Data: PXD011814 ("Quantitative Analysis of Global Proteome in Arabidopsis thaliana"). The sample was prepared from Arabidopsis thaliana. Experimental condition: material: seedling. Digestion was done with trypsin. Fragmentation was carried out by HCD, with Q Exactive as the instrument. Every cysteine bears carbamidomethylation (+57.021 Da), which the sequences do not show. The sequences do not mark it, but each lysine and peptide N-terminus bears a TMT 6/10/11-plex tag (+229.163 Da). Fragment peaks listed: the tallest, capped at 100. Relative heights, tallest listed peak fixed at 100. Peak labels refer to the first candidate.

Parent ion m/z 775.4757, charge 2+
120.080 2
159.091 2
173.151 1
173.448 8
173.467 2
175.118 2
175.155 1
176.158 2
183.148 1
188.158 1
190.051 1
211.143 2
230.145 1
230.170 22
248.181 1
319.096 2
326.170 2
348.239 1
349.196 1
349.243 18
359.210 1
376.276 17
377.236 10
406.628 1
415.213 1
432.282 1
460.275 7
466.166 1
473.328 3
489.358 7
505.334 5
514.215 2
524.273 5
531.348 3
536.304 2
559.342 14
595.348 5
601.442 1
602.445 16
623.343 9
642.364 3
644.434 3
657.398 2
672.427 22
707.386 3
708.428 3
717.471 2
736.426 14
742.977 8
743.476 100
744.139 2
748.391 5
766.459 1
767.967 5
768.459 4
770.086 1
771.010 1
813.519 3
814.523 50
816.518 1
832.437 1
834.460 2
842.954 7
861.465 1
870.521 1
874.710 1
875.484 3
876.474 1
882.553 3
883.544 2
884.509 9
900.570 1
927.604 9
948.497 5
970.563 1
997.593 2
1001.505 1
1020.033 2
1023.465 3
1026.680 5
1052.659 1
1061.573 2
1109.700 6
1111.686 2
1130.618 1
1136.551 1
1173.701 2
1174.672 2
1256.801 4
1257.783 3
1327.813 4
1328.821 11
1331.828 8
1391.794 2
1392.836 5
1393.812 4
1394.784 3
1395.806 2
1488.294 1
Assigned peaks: y1 at 376.276; y2 at 489.358; y3 at 602.445; y4 at 717.471; y5 at 814.523; y6 at 927.604; y7 at 1026.680; y8 at 1173.701; b1 at 377.236; b2 at 524.273; b3 at 623.343; b4 at 736.426; b6 at 948.497; b7 at 1061.573; b8 at 1174.672; y7-NH3++ at 505.334; b2-CH4SO at 460.275; b3-CH4SO at 559.342; b4-CH4SO at 672.427; b6-CH4SO at 884.509; b7-CH4SO at 997.593; a1 at 349.243; a3 at 595.348; a4 at 708.428; prec-CH4SO++ at 743.476; prec-H2O++ at 766.459; internal IPD at 326.170; immonium F at 120.080; whole tag at 230.170
Candidate: FM[Oxidation]VIPDILK (99%)
PTMs: oxidation on M2
Formula: C68[13C]8H126N12[15N]2O17S
Precursor mass error: +0.9 ppm
Share of listed intensity explained: 68%
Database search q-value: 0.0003
Order taken from the database: none